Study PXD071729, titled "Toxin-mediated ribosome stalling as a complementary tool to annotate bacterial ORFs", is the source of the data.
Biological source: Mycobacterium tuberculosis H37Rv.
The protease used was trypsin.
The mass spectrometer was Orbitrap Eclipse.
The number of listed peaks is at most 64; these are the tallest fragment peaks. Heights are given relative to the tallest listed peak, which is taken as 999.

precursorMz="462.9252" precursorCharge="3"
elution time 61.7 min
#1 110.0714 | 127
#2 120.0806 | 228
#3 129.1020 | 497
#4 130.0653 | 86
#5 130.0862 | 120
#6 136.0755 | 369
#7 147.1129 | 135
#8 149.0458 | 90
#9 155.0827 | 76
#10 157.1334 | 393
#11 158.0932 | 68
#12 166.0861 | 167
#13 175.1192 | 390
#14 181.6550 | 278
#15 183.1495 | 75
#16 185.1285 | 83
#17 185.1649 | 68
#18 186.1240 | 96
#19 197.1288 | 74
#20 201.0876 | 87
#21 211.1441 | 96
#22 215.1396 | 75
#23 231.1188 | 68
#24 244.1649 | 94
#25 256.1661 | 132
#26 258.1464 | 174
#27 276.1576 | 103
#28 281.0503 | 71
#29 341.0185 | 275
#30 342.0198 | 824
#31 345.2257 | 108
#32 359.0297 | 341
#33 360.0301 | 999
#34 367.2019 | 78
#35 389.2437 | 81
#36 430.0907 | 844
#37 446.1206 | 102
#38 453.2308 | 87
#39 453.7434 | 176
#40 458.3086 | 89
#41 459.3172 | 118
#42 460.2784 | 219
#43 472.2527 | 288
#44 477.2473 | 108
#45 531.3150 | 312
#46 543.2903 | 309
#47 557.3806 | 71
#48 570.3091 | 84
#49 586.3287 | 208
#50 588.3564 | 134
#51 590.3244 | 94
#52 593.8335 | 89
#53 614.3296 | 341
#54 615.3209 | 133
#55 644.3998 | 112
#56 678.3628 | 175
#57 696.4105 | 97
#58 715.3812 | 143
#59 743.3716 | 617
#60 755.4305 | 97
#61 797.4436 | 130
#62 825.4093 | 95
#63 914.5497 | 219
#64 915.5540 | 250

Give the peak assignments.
{"y1+ +K": 147.1129, "y2+ +E": 276.1576, "y3+ +L": 389.2437, "y4+ +A": 460.2784, "y5+ +A": 531.3150, "y6+ +I": 644.3998, "b4+": 472.2527, "b5+ +A": 543.2903, "b6+ +A": 614.3296, "b7+ +E": 743.3716, "y1-H2O+": 129.1020, "y1-NH3+": 130.0862, "y2-H2O+": 258.1464, "y7-H2O+": 755.4305, "a6+": 586.3287, "int. IAA": 256.1661}

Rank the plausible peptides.
IRSDAAEIAALEK (confidence 99%)

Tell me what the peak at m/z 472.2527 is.
m/z 472.2527 corresponds to b4+, i.e. the first 4 residues (IRSD), charge 1+.

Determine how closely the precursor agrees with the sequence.
Theoretical m/z = 462.9244, thus error = +1.7 ppm.

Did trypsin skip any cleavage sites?
missed=1; after R2.